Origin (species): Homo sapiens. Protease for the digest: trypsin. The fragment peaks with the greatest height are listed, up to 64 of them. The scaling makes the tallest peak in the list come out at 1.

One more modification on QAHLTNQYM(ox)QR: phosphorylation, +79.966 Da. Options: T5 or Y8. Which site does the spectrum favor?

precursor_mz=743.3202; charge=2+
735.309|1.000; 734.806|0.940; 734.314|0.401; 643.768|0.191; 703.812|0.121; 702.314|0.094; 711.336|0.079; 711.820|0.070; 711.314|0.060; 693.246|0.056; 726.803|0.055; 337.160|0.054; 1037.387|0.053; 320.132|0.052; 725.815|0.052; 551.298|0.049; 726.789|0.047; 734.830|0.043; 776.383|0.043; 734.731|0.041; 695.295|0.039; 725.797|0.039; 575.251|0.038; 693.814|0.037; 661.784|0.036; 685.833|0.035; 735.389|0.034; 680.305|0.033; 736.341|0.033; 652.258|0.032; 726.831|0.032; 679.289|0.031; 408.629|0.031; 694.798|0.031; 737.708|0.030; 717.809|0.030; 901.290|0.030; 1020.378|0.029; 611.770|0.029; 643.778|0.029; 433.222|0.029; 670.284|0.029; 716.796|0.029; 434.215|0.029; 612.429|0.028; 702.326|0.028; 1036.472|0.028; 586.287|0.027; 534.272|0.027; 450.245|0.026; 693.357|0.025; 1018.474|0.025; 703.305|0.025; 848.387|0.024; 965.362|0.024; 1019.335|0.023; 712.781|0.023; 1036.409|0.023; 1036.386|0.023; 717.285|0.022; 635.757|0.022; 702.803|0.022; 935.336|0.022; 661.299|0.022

The fragment evidence, b5 at 551.298, y4 at 693.246 and y6 at 935.336, agrees with Y8 but not with T5. The location is Y8: QAHLTNQY(ph)M(ox)QR.

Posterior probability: 99%
Matched peaks: 320.132 b3-NH3, 337.160 b3, 433.222 b4-NH3, 450.245 b4, 534.272 b5-NH3, 551.298 b5, 575.251 y8(2+), 611.770 y9-CH4SO(2+), 643.768 y9(2+), 670.284 y10-H2O(2+), 679.289 y10(2+), 693.246 y4, 711.314 precursor-CH4SO(2+), 711.820 precursor-CH4SO(2+)+i, 734.314 precursor-H2O(2+), 734.806 precursor-NH3(2+), 735.309 precursor-NH3(2+)+i, 776.383 b7-NH3, 935.336 y6, 1036.386 y7, 1036.409 b8